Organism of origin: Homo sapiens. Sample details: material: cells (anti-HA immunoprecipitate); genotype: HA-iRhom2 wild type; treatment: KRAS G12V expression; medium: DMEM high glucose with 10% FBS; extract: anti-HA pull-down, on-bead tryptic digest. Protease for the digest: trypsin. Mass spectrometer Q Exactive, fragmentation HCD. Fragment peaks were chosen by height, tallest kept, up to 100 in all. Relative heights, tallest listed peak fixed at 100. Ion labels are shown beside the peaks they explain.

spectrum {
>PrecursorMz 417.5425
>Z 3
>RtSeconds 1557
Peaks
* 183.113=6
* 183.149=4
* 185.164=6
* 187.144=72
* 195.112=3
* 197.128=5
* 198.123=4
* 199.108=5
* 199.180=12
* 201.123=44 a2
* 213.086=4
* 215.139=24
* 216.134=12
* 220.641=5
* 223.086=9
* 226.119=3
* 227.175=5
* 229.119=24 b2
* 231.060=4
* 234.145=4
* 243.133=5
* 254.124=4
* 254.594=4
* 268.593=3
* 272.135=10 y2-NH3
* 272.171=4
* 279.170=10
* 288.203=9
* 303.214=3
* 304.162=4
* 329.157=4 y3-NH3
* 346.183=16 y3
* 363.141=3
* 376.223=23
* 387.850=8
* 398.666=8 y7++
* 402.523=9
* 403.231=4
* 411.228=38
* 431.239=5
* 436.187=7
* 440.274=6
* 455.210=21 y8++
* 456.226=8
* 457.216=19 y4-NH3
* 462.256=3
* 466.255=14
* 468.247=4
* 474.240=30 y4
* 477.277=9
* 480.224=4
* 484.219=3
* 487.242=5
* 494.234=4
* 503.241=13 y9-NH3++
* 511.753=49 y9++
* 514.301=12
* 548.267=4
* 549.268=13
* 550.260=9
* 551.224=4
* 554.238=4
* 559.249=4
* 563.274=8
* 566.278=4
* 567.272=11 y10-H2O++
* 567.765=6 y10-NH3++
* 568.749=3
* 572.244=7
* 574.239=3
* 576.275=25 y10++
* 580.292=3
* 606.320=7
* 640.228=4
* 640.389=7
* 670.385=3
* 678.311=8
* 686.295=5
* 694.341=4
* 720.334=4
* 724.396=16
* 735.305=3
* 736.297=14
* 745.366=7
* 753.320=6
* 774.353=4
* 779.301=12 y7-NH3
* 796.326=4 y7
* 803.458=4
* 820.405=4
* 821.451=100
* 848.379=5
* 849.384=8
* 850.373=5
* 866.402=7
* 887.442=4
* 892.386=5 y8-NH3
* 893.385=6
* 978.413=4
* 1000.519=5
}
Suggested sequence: VEIIANDQGNR + a sodium ion in place of a proton (+21.982 Da) (site open), moderate or VEILANDQGNR with a sodium ion in place of a proton (+21.982 Da); the site is not settled, very low
I/L variants: identical fragment masses.
Observed mass: 1249.606 Da